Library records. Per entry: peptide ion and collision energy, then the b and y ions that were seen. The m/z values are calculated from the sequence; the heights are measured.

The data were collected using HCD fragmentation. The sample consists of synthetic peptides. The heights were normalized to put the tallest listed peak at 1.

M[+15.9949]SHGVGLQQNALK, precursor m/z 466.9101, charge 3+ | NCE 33
147.113: 0.36 = y1
260.197: 0.20 = y2
293.126: 0.06 = b6^2
331.234: 0.16 = y3
349.668: 0.06 = b7^2
372.134: 0.07 = b3
413.697: 0.04 = b8^2
429.155: 0.13 = b4
445.277: 0.29 = y4
477.727: 0.02 = b9^2
528.224: 0.21 = b5
534.748: 0.02 = b10^2
570.267: 0.03 = b11^2
573.336: 0.47 = y5
585.245: 1.00 = b6
698.329: 0.38 = b7
701.394: 0.30 = y6
814.478: 0.02 = y7
826.388: 0.07 = b8
871.500: 0.02 = y8
954.446: 0.02 = b9

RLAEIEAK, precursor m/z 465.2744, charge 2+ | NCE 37
147.113: 0.91 = y1
218.150: 0.46 = y2
341.230: 0.06 = b3
347.193: 0.04 = y3
470.272: 0.89 = b4
583.356: 0.45 = b5
712.399: 1.00 = b6
783.436: 0.17 = b7

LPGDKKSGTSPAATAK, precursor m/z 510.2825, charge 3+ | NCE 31
147.113: 0.11 = y1
211.144: 0.08 = b2
218.150: 0.06 = y2
279.666: 0.15 = y6^2
319.198: 0.05 = y3
323.182: 0.06 = y7^2
363.711: 0.02 = b7^2
383.193: 0.03 = b4
390.235: 0.02 = y4
486.261: 0.06 = b10^2
509.780: 0.03 = y11^2
511.287: 0.21 = b5
558.325: 0.24 = y6
570.306: 0.02 = b12^2
573.828: 0.16 = y12^2
605.825: 0.02 = b13^2
631.341: 0.04 = y13^2
645.357: 0.10 = y7
656.349: 0.04 = b14^2
659.852: 0.61 = y14^2
691.867: 0.05 = b15^2
708.378: 1.00 = y15^2
746.404: 0.03 = y8
803.426: 0.04 = y9
890.458: 0.14 = y10
971.516: 0.02 = b10
1018.553: 0.03 = y11

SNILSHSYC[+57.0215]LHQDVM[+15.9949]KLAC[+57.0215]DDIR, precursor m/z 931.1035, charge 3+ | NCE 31
175.119: 0.16 = y1
202.082: 0.51 = b2
288.203: 1.00 = y2
315.166: 0.60 = b3
403.230: 0.11 = y3
428.250: 0.11 = b4
515.282: 0.14 = b5
678.288: 0.11 = y5
749.325: 0.28 = y6
778.352: 0.12 = b13^2
827.886: 0.17 = b14^2
862.409: 0.34 = y7
990.504: 0.15 = y8
1026.969: 0.12 = y16^2
1070.485: 0.12 = y17^2
1139.014: 0.20 = y18^2
1175.551: 0.11 = b10
1182.530: 0.31 = y19^2
1239.072: 0.19 = y20^2
1252.554: 0.11 = b21^2
1312.610: 0.11 = b11

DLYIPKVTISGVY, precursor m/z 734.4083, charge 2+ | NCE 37
182.081: 0.72 = y1
229.118: 0.89 = b2
281.150: 0.11 = y2
392.182: 1.00 = b3
505.266: 0.11 = b4
829.482: 0.11 = b7
930.529: 0.13 = b8
963.551: 0.25 = y9
1043.614: 0.02 = b9
1076.635: 0.02 = y10
1187.667: 0.07 = b11

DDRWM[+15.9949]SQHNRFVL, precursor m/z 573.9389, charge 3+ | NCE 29
132.102: 0.84 = y1
231.061: 0.09 = b2
231.170: 0.17 = y2
360.642: 0.20 = b5^2
387.162: 0.14 = b3
393.224: 0.83 = y6^2
404.158: 0.12 = b6^2
457.254: 0.07 = y7^2
500.770: 0.14 = y8^2
534.340: 0.24 = y4
536.717: 0.21 = b8^2
593.738: 0.08 = b9^2
648.383: 1.00 = y5
667.327: 0.16 = y10^2
671.789: 0.32 = b10^2
720.277: 0.22 = b5
745.323: 0.51 = b11^2
785.442: 0.91 = y6
794.857: 0.49 = b12^2
807.309: 0.16 = b6
913.500: 0.06 = y7
935.368: 0.26 = b7
1000.532: 0.08 = y8

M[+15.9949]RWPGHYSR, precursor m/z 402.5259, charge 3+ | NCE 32
175.119: 0.55 = y1
262.151: 0.27 = y2
281.640: 0.33 = y4^2
304.144: 0.09 = b2
310.151: 0.03 = y5^2
358.677: 0.07 = y6^2
391.182: 0.05 = b6^2
425.214: 1.00 = y3
490.223: 0.12 = b3
562.273: 0.20 = y4
619.295: 0.16 = y5
644.297: 0.16 = b5
716.347: 0.06 = y6

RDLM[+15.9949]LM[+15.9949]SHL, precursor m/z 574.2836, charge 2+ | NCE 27
132.102: 0.02 = y1
269.161: 0.45 = y2
272.135: 0.09 = b2
356.193: 0.27 = y3
385.219: 0.04 = b3
396.691: 0.07 = b6^2
440.207: 0.03 = b7^2
503.228: 0.09 = y4
508.736: 1.00 = b8^2
532.255: 0.10 = b4
616.312: 0.06 = y5
645.339: 0.18 = b5
792.374: 0.37 = b6
876.432: 0.03 = y7
879.406: 0.42 = b7
1016.465: 0.05 = b8